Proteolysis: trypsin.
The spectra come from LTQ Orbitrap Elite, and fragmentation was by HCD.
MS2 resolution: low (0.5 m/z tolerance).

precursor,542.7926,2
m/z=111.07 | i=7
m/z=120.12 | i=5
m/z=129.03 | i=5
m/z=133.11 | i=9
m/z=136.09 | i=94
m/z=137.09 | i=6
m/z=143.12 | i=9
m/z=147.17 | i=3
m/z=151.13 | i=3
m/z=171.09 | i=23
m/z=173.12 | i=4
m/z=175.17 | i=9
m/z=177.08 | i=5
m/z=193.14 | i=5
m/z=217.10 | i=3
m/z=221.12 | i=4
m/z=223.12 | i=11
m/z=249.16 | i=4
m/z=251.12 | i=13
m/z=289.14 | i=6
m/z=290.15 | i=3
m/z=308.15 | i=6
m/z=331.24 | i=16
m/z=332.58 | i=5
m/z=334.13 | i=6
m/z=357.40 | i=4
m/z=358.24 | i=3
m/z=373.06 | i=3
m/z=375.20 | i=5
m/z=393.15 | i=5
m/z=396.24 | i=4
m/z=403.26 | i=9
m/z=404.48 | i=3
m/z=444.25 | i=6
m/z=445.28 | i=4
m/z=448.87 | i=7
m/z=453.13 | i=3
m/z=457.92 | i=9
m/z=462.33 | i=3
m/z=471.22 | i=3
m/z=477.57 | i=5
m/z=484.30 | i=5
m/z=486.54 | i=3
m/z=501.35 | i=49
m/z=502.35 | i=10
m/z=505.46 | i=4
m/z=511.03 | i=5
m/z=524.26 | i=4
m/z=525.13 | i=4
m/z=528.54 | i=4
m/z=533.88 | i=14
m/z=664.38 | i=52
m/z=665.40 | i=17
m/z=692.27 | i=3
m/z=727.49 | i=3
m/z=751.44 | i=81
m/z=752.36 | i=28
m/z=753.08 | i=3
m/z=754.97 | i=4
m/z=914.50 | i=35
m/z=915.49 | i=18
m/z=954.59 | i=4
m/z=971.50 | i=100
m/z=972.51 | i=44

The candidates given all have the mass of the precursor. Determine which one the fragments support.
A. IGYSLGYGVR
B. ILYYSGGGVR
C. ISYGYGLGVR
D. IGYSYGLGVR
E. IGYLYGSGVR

D fits best. How many b and y ions does each candidate match? 12 for A, 6 for B, 9 for C, 14 for D and 9 for E.

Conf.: firm
Labelled peaks:
175.17,y1 +R
331.24,y3 +GV
444.25,y4 +L
501.35,y5 +G
251.12,y5++
664.38,y6 +Y
751.44,y7 +S
914.50,y8 +Y
457.92,y8++
971.50,y9 +G
171.09,b2 +IG
334.13,b3 +Y
484.30,y5-NH3
954.59,y9-NH3
403.26,b4-H2O
143.12,a2
393.15,a4
533.88,parent-H2O++
136.09,imm(Y)
502.35,y5 isotope
665.40,y6 isotope
752.36,y7 isotope
915.49,y8 isotope
972.51,y9 isotope